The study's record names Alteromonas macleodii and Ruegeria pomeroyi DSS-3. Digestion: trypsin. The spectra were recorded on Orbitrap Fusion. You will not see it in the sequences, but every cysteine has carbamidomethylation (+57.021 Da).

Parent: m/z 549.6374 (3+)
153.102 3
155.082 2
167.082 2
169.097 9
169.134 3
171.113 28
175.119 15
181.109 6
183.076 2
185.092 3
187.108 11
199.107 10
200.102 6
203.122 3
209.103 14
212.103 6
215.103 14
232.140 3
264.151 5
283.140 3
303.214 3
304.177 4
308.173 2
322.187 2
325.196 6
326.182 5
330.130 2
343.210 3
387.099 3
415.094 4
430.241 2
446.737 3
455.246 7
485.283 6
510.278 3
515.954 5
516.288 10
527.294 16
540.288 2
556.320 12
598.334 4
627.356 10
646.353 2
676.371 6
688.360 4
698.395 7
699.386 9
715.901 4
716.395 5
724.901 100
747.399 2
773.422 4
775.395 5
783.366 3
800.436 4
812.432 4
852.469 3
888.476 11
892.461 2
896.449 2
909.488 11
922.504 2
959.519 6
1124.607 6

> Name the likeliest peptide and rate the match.
1) TPPARPQVTTAPSPAR	near certain, 99%

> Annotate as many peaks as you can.
mz,ion
175.12,y1+
343.21,y3+
430.24,y4+
527.29,y5+
264.15,y5++
598.33,y6+
699.39,y7+
800.44,y8+
1124.61,y11+
676.37,y13++
724.90,y14++
773.42,y15++
515.95,y15+++
199.11,b2+
325.20,y3-H2O+
326.18,y3-NH3+
715.90,y14-H2O++
716.40,y14-NH3++
516.29,b10-H2O++
171.11,a2+
167.08,internal PS-H2O
169.10,internal PA
185.09,internal PS